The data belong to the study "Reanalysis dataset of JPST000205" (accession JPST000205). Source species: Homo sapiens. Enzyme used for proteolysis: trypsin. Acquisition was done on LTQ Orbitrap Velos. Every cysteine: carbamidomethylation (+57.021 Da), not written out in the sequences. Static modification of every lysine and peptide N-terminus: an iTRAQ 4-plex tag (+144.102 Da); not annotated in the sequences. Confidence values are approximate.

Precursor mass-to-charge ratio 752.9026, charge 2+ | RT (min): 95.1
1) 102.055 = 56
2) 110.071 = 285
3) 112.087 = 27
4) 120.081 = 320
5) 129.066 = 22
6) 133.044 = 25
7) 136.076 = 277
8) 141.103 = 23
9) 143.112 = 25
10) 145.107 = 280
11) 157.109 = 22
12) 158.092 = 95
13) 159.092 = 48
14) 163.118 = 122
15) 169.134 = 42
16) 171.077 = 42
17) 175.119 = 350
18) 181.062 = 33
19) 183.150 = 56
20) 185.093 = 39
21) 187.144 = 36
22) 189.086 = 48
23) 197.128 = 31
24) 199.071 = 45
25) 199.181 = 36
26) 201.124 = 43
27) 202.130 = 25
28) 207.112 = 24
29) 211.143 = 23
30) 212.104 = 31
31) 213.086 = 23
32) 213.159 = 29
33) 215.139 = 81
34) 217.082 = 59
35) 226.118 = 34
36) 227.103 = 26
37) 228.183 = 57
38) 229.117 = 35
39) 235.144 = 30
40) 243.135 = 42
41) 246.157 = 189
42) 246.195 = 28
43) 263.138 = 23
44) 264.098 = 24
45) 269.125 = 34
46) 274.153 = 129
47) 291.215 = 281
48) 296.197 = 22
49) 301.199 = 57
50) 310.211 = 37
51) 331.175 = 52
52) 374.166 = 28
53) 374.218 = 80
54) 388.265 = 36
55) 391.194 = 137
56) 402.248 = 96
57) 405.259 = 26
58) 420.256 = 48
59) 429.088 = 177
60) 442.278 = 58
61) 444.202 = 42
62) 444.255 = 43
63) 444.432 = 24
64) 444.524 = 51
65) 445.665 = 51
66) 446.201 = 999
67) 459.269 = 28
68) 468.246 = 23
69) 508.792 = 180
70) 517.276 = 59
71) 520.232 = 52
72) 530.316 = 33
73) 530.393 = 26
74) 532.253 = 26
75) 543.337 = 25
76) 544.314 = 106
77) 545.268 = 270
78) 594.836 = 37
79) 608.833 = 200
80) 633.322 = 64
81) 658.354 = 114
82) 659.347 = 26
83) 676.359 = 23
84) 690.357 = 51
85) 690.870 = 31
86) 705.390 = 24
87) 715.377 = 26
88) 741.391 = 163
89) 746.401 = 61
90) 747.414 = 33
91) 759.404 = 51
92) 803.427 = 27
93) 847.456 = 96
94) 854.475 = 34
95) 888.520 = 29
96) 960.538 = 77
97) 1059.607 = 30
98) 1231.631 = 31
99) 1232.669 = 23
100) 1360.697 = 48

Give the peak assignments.
175.119 y1, 391.194 y3, 520.232 y4, 633.322 y5, 746.401 y6, 847.456 y7, 960.538 y8, 1059.607 y9, 274.153 b1, 331.175 b2, 446.201 b3, 545.268 b4, 658.354 b5, 759.404 b6, 157.109 y1-H2O, 158.092 y1-NH3, 374.166 y3-NH3, 741.391 b6-H2O, 854.475 b7-H2O, 246.157 a1, 517.276 a4, 102.055 Imm-E, 112.087 Imm-R-NH3

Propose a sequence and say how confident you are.
EGDVLTLLESER [very strong]